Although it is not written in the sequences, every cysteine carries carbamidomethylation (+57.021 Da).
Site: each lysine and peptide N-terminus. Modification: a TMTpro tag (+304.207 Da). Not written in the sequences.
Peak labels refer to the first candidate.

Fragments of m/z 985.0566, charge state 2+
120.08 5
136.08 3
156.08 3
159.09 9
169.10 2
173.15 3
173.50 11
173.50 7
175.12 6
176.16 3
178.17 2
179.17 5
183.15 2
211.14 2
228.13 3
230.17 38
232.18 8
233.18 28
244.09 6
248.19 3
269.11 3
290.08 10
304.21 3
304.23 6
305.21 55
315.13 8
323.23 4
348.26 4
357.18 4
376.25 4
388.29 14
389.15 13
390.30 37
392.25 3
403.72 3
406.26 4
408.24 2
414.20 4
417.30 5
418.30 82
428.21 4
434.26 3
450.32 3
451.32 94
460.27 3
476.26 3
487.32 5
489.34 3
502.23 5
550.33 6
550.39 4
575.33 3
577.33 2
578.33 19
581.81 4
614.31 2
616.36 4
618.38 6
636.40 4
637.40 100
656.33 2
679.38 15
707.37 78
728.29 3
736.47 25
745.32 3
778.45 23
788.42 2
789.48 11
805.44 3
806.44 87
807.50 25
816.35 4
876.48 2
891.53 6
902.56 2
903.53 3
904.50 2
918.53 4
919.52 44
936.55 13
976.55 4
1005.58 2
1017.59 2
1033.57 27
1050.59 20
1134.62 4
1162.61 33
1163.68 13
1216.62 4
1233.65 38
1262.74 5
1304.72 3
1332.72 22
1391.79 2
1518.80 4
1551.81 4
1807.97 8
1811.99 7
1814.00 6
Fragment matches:
- 451.32: y1 +K
- 637.40: y2 +W
- 736.47: y3 +V
- 807.50: y4 +A
- 936.55: y5 +E
- 1050.59: y6 +N
- 1163.68: y7 +I
- 1262.74: y8 +V
- 1391.79: y9 +E
- 1551.81: y10 +C
- 418.30: b1 +I
- 578.33: b2 +C
- 707.37: b3 +E
- 806.44: b4 +V
- 919.52: b5 +I
- 1033.57: b6 +N
- 1162.61: b7 +E
- 1233.65: b8 +A
- 1332.72: b9 +V
- 1518.80: b10 +W
- 918.53: y5-H2O
- 460.27: y5-NH3(2+)
- 788.42: b4-H2O
- 1216.62: b8-NH3
- 390.30: a1
- 550.33: a2
- 679.38: a3
- 778.45: a4
- 891.53: a5
- 1005.58: a6
- 1134.62: a7
- 1304.72: a9
- 976.55: prec-NH3(2+)
- 228.13: internal IN
- 244.09: internal NE
- 290.08: internal CE
- 315.13: internal NEA
- 357.18: internal INE
- 389.15: internal CEV
- 414.20: internal NEAV
- 428.21: internal INEA
- 502.23: internal CEVI
- 159.09: W immonium
- 305.21: cleaved tag
Rank 1: ICEVINEAVWK
Match confidence: 0.99
Formula: C77[13C]14H147N17[15N]4O24S; Calculated mass: 1968.1000 Da; Mass error: -0.7 ppm; Explained intensity: 77%; Backbone bonds with an ion: 10 of 10; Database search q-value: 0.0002; Taxon: Rattus norvegicus

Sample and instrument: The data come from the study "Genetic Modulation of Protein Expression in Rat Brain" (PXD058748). The origin of the sample is Rattus norvegicus. Enzymatic digestion was performed using trypsin. The fragmentation method was HCD, and the measurements were made on Orbitrap Fusion.